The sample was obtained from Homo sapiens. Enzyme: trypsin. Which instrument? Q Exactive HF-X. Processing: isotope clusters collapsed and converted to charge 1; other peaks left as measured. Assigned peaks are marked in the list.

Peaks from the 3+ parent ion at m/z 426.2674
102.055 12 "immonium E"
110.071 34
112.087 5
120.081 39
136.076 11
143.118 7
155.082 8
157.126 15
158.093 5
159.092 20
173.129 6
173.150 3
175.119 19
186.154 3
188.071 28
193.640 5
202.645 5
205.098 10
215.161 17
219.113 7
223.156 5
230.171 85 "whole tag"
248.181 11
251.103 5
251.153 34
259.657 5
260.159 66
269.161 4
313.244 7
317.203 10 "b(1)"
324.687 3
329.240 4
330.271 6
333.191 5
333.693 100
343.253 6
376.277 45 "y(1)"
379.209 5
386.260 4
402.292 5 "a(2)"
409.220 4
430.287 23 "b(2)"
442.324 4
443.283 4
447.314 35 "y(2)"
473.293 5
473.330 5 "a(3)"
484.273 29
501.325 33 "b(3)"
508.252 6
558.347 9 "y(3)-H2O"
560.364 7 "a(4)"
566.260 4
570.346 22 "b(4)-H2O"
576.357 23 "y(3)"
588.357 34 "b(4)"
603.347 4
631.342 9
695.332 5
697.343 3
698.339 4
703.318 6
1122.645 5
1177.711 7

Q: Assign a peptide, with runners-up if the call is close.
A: (tmt)-SLASIEAK(tmt) [99%]

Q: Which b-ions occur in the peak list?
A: b1, b2, b3 and b4.

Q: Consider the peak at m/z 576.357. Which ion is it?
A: m/z 576.357 corresponds to y(3), i.e. the last 3 residues (EAK), charge 1+.

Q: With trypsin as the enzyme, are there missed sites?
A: None were missed.

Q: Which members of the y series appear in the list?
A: y1, y2 and y3.